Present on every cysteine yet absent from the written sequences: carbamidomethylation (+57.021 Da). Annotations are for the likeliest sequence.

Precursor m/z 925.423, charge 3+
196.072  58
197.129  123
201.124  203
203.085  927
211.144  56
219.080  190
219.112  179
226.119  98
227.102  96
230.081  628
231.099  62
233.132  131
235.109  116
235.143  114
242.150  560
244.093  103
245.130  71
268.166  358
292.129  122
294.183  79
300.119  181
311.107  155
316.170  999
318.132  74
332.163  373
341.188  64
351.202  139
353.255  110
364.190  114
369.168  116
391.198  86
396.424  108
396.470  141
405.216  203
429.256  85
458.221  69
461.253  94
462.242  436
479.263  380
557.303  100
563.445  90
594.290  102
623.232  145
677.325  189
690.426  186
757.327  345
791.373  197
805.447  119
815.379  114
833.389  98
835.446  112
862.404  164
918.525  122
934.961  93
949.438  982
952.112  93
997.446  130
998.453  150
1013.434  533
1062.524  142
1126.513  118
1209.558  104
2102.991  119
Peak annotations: b(2) = 203.085, y(2) = 294.183, TES-H2O internal = 300.119, b(3) = 316.170, TES internal = 318.132, y(3) = 351.202, YVT internal = 364.190, QYV internal = 391.198, LQY internal = 405.216, b(4) = 429.256, y(4)-H2O = 461.253, y(4)-NH3 = 462.242, y(4) = 479.263, b(5) = 557.303, y(5) = 594.290, y(6)-CH4SO = 677.325, y(7)-CH4SO = 791.373, y(8)-CH4SO = 862.404, y(9)-CH4SO = 949.438, y(9) = 1013.434, y(10)-CH4SO = 1062.524, y(10) = 1126.513, y(11)-CH4SO = 1209.558
Interpretation: MAILQYVTESMAYM(ox)LSANM(ox)DQGFK
ID confidence: 60%
Runners-up: MAILQYVTESM(ox)AYMLSANM(ox)DQGFK (prob. 25%)
The peaks do not settle the modification site.
Source protein: Very long-chain specific acyl-CoA dehydrogenase, mitochondrial (Acadvl, P50544)

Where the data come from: Sample origin: Mus musculus. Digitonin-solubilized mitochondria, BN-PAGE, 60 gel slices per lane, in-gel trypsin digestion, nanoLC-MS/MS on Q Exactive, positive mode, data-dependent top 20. Experimental condition: material: heart mitochondria; extract: digitonin, BN-PAGE gel slices. Protease for the digest: trypsin. The spectra were recorded on Q Exactive. Multiply charged fragments may be listed at their singly charged m/z, since the data were charge-deconvoluted.